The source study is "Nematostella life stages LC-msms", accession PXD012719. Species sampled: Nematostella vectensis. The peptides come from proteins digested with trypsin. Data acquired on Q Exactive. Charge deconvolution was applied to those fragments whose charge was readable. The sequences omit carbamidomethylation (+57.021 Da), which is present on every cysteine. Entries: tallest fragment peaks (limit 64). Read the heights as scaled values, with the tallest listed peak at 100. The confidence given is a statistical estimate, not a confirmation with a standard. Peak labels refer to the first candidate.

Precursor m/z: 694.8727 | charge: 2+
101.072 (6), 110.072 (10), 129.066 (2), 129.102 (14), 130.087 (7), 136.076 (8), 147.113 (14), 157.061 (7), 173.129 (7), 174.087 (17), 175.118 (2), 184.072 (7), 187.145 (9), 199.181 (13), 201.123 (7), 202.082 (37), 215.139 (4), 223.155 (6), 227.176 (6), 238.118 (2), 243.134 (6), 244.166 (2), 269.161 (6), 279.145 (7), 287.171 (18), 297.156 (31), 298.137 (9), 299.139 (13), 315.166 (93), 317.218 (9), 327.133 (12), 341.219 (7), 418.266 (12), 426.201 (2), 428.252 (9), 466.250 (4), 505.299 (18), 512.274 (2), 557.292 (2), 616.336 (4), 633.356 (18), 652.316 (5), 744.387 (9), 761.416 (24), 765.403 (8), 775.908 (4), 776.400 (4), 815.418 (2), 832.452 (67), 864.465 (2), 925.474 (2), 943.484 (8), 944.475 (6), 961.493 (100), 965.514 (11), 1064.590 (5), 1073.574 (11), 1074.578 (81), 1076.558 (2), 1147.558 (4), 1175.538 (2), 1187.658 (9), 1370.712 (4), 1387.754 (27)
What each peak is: 147.113 is y1; 317.218 is y3; 418.266 is y4; 505.299 is y5; 633.356 is y6; 761.416 is y7; 832.452 is y8; 961.493 is y9; 1074.578 is y10; 1187.658 is y11; 202.082 is b2; 315.166 is b3; 428.252 is b4; 557.292 is b5; 129.102 is y1-H2O; 130.087 is y1-NH3; 744.387 is y7-NH3; 815.418 is y8-NH3; 943.484 is y9-H2O; 944.475 is y9-NH3; 184.072 is b2-H2O; 297.156 is b3-H2O; 298.137 is b3-NH3; 174.087 is a2; 287.171 is a3; 173.129 is int(SL-CO); 199.181 is int(LL-CO); 201.123 is int(SL); 215.139 is int(LE-CO); 227.176 is int(LL); 243.134 is int(LE); 101.072 is immonium Q
First choice: NSLLEAQQSTGLK (confidence 0.99)
Modifications: none
Chemical formula: C58H101N17O22
Calculated monoisotopic mass: 1387.7307 Da
Mass error: +0.1 ppm
Share of listed intensity explained: 77%
Bond coverage: 10 of 12
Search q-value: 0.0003
Protein match: G-protein coupled receptors family 1 profile domain-containing protein (NEMVEDRAFT_v1g244471, A7SDA7)
Position in protein: 615-627
Species: Nematostella vectensis
Residues the ladder does not order: N1-S2, G11-L12